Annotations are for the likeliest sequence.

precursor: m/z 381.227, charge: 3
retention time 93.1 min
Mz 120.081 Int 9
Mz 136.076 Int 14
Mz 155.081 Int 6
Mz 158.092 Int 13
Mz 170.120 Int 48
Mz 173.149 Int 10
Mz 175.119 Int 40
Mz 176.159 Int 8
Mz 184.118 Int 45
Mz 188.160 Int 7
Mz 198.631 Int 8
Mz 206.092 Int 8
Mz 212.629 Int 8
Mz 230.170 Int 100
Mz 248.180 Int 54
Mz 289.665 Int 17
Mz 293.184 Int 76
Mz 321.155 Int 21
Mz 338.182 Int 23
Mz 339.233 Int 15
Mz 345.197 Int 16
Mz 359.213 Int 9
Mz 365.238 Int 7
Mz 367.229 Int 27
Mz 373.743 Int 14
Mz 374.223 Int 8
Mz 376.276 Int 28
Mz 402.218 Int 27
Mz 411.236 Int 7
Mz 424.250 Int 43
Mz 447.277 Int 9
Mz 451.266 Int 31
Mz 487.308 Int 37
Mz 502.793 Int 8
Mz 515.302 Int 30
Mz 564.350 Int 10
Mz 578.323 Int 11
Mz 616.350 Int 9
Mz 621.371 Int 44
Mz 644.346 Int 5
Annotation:
m/z 136.076: Imm-Y
m/z 158.092: y1-NH3
m/z 175.119: y1
m/z 184.118: b1++
m/z 212.629: b2++
m/z 230.170: intact tag
m/z 289.665: b4++
m/z 321.155: y2-NH3
m/z 338.182: y2
m/z 339.233: a1
m/z 367.229: b1
m/z 424.250: b2
m/z 451.266: y3
m/z 564.350: y4
m/z 578.323: b4
m/z 621.371: y5
Proposed sequence: (+229.16)-HGPGLIYR (0.99)
Elemental formula: C50[13C]4H85N14[15N]O12 | Monoisotopic mass: 1140.6607 Da | Share of listed intensity explained: 50% | Bonds covered: 7 of 7 | Protein match: Alpha-2-HS-glycoprotein (AHSG, P02765) | Protein's organism: Homo sapiens | Order not fixed by the main ion series: none

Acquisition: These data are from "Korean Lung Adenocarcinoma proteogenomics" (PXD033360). The sample analysed here came from Homo sapiens. Conditions of this sample: material: lung tissue; clinical group: never-smoker lung adenocarcinoma without EGFR or ALK alteration; extract: tryptic peptides, high-pH reversed-phase fraction, global proteome; fraction: 23. Digested with trypsin. These are HCD spectra acquired on Q Exactive.